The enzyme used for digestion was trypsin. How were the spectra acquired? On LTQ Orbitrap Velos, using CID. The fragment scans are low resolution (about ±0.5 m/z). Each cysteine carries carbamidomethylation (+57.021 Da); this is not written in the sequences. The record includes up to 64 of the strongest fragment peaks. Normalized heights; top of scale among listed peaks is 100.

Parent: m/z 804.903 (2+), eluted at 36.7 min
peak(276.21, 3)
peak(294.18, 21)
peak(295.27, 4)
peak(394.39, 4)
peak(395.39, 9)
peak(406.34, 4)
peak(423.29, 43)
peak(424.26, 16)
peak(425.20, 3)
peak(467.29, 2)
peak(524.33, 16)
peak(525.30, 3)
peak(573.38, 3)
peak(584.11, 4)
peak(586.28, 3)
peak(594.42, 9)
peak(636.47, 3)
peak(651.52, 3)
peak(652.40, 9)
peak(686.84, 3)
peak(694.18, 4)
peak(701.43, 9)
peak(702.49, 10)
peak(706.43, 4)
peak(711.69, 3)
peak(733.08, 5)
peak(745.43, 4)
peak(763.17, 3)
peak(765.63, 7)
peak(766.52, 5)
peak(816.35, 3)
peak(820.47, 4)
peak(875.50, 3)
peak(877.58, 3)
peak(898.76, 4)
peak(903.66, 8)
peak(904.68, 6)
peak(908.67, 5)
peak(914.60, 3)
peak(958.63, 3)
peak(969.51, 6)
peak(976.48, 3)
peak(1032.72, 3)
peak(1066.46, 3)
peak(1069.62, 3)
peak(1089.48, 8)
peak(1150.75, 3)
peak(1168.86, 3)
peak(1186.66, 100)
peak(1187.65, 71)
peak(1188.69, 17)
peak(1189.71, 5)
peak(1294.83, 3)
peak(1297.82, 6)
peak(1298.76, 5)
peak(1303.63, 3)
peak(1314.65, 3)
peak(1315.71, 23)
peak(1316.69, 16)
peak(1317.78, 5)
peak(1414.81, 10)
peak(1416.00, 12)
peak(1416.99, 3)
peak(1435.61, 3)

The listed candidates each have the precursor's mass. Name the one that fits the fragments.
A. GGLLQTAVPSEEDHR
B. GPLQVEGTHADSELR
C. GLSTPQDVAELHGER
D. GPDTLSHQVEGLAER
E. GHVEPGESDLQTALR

E: GHVEPGESDLQTALR.

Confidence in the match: secure, 99%
Interpreted peaks:
701.43,y6
903.66,y8
1032.72,y9
1089.48,y10
1186.66,y11
1315.71,y12
1414.81,y13
294.18,b3
423.29,b4
706.43,b7
276.21,b3-H2O
1303.63,b13-H2O
652.40,b13-H2O^2
395.39,a4
424.26,b4 iso1
1187.65,y11 iso1
1316.69,y12 iso1